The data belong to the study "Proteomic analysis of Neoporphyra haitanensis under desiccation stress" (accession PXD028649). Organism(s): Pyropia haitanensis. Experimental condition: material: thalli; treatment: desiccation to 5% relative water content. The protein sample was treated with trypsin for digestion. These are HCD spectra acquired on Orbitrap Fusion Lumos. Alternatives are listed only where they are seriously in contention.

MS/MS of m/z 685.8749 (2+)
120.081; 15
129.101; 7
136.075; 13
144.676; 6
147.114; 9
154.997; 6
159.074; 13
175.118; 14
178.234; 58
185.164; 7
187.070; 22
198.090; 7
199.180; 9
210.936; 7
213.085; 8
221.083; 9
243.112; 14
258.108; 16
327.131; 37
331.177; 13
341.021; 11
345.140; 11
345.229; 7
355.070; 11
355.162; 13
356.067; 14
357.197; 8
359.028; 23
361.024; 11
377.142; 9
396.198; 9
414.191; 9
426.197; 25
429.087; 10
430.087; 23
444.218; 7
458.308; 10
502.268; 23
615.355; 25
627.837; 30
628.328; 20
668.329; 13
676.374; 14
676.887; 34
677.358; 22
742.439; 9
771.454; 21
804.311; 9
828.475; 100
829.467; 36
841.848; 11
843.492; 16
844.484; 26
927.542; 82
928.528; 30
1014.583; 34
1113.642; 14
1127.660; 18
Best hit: DAASVVGGVLGGAAAR [99%]
PTMs: none
Molecular formula: C57H99N19O20
Error: +2.8 ppm
Share of listed intensity explained: 39%
Bonds covered: 9 of 15
From protein: Uncharacterized protein (I4F81_001002, A0ACC3BKQ5)
Residues: 257-272
Residues whose order the peaks leave open: D1-A2, G8-V9, G11-A15
Assigned peaks: a2 (159.074), y1 (175.118), b2 (187.070), b3 (258.108), b4-H2O (327.131), b4 (345.140), b5-H2O (426.197), y6 (502.268), y7 (615.355), prec-NH3^2 (677.358), y9 (771.454), y10 (828.475), y11 (927.542), y13 (1113.642)